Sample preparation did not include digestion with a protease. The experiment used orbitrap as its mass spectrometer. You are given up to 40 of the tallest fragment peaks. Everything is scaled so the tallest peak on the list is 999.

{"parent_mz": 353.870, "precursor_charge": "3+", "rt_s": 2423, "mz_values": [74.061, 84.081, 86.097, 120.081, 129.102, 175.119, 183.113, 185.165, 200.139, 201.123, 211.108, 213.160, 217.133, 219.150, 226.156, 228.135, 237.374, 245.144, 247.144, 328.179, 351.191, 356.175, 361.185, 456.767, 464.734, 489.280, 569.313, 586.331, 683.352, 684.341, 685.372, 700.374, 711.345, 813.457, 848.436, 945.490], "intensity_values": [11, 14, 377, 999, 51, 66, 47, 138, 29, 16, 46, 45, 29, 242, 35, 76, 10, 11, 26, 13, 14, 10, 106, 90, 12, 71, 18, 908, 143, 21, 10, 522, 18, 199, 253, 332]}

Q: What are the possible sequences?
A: FVINPKGER
Assignment confidence: 99%

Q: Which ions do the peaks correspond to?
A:
* 84.08 = imm K-NH3
* 86.10 = imm L/I
* 120.08 = imm F
* 175.12 = y1
* 185.17 = internal VI-CO
* 200.14 = internal IN-CO
* 213.16 = internal VI
* 219.15 = a2
* 226.16 = internal PK
* 228.14 = internal IN
* 245.14 = y4 2+
* 247.14 = b2
* 361.19 = y3
* 456.77 = y8 2+
* 489.28 = y4
* 586.33 = y5
* 683.35 = y6-NH3
* 700.37 = y6
* 813.46 = y7

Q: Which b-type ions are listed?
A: b2.

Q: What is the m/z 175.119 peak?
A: Ion y1 is the peak at m/z 175.119: the last residue (R), charge 1+.

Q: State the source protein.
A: Adenylate cyclase type 2 (ADCY2, Q08462), residues 462 to 470.